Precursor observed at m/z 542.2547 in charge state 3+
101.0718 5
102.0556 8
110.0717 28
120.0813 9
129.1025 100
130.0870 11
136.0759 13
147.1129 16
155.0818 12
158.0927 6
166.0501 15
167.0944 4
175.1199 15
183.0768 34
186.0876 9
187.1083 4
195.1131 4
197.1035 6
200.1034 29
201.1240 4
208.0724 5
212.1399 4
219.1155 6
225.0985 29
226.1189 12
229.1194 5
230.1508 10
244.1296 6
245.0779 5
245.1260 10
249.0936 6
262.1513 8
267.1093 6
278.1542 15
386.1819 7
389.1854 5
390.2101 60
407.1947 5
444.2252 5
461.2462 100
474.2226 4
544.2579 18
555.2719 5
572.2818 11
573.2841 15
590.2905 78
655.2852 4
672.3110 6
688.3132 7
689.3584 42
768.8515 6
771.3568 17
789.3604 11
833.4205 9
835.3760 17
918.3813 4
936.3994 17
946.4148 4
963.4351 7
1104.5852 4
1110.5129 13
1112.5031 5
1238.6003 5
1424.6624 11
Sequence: TKEDVDTM[+15.9949]VEAGASR, almost certain
Elemental formula: C64H109N19O28S; Theoretical neutral mass: 1623.7410 Da; Backbone bonds with an ion: 12 of 14; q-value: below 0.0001; Protein: Deoxyribose-phosphate aldolase (deoC, P39121); Location: 188-202; Order taken from the database: T1-K2, E3-D4
Assignments:
102.06	imm. E
158.09	y1-NH3
167.09	y3 2+
175.12	y1
200.10	int(AGA)
201.12	int(VE-CO)
212.14	b2-H2O
229.12	int(VE)
230.15	b2
245.08	int(ED)
245.13	y2-NH3
262.15	y2
386.18	b7-H2O 2+
390.21	y4
444.23	y5-NH3
461.25	y5
474.22	b4
555.27	b5-H2O
572.28	y6-H2O
573.28	b5
590.29	y6
688.31	b6
689.36	y7
771.36	b7-H2O
789.36	b7
918.38	b8-H2O
936.40	b8

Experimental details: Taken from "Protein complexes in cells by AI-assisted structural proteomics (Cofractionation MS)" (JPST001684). The sample material stems from Bacillus subtilis subsp. subtilis str. 168. Sample details: strain: 168. Cleavage enzyme: trypsin. These spectra were measured on Q Exactive.